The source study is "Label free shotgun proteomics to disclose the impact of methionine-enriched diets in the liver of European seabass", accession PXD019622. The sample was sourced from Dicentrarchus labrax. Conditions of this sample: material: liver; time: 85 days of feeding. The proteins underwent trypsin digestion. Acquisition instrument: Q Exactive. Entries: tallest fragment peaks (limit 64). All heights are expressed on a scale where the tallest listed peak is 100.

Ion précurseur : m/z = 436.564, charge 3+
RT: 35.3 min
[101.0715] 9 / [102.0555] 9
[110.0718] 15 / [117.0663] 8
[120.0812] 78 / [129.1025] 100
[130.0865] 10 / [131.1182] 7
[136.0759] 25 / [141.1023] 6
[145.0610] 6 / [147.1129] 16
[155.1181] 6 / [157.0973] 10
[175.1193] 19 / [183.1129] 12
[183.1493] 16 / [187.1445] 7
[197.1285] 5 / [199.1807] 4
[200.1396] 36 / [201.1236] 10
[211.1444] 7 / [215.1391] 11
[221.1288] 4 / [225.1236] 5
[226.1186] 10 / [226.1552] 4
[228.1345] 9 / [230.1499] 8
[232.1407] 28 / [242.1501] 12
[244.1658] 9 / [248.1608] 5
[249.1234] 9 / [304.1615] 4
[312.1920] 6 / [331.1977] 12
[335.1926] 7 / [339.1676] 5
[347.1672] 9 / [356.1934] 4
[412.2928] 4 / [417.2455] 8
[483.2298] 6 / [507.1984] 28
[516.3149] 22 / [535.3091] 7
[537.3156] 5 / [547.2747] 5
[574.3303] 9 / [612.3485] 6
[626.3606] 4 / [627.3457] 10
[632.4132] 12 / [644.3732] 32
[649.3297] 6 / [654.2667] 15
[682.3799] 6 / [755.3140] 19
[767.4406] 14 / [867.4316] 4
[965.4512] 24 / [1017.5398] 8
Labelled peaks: 175.1193 [y1], 232.1407 [y2], 347.1672 [y3], 507.1984 [y4], 654.2667 [y5], 755.3140 [y6], 965.4512 [y8], 483.2298 [y8(2+)], 547.2747 [y9(2+)], 215.1391 [b2], 197.1285 [b2-H2O], 187.1445 [a2], 312.1920 [internal PIT], 120.0812 [imm F]
Potential peptides:
  ITKPITFC[Carbamidomethyl]DGR [0.99]
Modifications: carbamidomethylation on C8; Explained intensity: 31%; Bonds covered: 8 of 10
Probably mixed in: SGVELNKPTHFTVSTK, 4+, precursor 436.99. Ions: 145.0610 [b2], 147.1129 [y1], 248.1608 [y2], 335.1926 [y3], 535.3091 [y5], 682.3799 [y6], 1017.5398 [y9]